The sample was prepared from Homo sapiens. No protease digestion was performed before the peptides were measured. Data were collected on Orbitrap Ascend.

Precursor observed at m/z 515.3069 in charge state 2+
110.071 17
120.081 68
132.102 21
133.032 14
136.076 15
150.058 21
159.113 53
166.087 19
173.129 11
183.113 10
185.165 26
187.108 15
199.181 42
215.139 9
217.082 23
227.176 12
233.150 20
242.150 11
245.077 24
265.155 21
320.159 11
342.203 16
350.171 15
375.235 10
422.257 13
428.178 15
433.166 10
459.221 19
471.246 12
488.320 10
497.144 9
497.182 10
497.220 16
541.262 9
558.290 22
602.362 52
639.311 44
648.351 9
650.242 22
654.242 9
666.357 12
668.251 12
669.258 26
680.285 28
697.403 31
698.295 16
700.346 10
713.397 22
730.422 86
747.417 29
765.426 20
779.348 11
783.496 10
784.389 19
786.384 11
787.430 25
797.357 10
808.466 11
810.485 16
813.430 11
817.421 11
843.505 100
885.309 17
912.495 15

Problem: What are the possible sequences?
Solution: SVIQNLRTV
P(correct): 99%
Not ruled out: n/a

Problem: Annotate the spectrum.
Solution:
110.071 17 unknown
120.081 68 unknown
132.102 21 unknown
133.032 14 unknown
136.076 15 unknown
150.058 21 unknown
159.113 53 a2
166.087 19 unknown
173.129 11 unknown
183.113 10 unknown
185.165 26 unknown
187.108 15 b2
199.181 42 unknown
215.139 9 unknown
217.082 23 unknown
227.176 12 unknown
233.150 20 unknown
242.150 11 unknown
245.077 24 unknown
265.155 21 unknown
320.159 11 unknown
342.203 16 unknown
350.171 15 unknown
375.235 10 y3
422.257 13 y7^2
428.178 15 unknown
433.166 10 unknown
459.221 19 unknown
471.246 12 unknown
488.320 10 y4
497.144 9 unknown
497.182 10 unknown
497.220 16 unknown
541.262 9 unknown
558.290 22 unknown
602.362 52 y5
639.311 44 unknown
648.351 9 unknown
650.242 22 unknown
654.242 9 unknown
666.357 12 unknown
668.251 12 unknown
669.258 26 unknown
680.285 28 unknown
697.403 31 unknown
698.295 16 unknown
700.346 10 unknown
713.397 22 y6-NH3
730.422 86 y6
747.417 29 unknown
765.426 20 unknown
779.348 11 unknown
783.496 10 unknown
784.389 19 unknown
786.384 11 unknown
787.430 25 unknown
797.357 10 unknown
808.466 11 unknown
810.485 16 unknown
813.430 11 unknown
817.421 11 unknown
843.505 100 y7
885.309 17 unknown
912.495 15 unknown

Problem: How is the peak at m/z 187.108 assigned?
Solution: The ion b2 accounts for m/z 187.108: the first 2 residues (SV), charge 1+.

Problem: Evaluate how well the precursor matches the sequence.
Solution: Theoretical m/z = 515.3062, thus error = +1.4 ppm.